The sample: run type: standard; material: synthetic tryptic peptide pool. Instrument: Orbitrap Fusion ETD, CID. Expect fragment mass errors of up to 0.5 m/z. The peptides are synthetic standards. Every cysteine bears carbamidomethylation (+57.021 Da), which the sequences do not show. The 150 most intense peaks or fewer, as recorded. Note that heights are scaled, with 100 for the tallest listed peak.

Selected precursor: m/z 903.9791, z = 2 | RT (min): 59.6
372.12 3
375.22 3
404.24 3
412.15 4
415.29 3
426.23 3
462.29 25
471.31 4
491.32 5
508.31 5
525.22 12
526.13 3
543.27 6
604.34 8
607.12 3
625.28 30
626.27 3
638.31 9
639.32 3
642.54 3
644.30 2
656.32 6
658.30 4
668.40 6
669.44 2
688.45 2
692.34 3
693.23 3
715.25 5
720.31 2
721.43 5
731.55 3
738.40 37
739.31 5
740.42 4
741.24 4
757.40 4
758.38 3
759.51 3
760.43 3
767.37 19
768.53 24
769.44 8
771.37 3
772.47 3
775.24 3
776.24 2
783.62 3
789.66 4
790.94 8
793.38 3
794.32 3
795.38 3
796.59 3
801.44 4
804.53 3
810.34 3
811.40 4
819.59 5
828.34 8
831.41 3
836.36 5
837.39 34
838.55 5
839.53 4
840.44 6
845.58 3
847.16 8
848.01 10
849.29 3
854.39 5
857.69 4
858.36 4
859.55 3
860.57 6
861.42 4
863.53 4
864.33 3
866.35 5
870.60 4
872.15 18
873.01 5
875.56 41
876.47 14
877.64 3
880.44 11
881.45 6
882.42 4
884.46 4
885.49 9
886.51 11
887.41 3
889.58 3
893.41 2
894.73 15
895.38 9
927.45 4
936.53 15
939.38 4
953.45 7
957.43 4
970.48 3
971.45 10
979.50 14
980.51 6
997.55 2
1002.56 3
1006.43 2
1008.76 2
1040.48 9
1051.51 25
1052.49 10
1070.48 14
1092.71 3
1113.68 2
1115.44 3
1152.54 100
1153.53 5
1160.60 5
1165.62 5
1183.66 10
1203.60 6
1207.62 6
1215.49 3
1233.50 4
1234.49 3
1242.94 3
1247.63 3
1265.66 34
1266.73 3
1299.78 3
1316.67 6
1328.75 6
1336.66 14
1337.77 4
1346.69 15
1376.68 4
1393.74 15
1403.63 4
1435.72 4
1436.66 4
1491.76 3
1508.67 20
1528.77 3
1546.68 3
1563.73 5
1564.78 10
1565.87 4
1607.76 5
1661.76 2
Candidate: NQEVEDIVIYLSSLGK
Assignment confidence: 90%
PTMs: none
Chemical formula: C80H131N19O28
Calculated monoisotopic mass: 1805.9411 Da
Mass error: +1.4 ppm
Share of listed intensity explained: 17%
Order not shown by the fragments: N1-Q2, S13-K16
Annotation: 372.12 b(3)+, 404.24 y(4)+, 491.32 y(5)+, 604.34 y(6)+, 715.25 b(6)+, 767.37 y(7)+, 810.34 b(7)-H2O+, 811.40 b(7)-NH3+, 828.34 b(7)+, 880.44 y(8)+, 881.45 y(8)+ 13C, 894.73 parent-H2O++, 927.45 b(8)+, 979.50 y(9)+, 980.51 y(9)+ 13C, 1040.48 b(9)+, 1203.60 b(10)+, 1207.62 y(11)+, 1316.67 b(11)+, 1336.66 y(12)+, 1337.77 y(12)+ 13C, 1403.63 b(12)+, 1435.72 y(13)+, 1436.66 y(13)+ 13C, 1564.78 y(14)+, 1565.87 y(14)+ 13C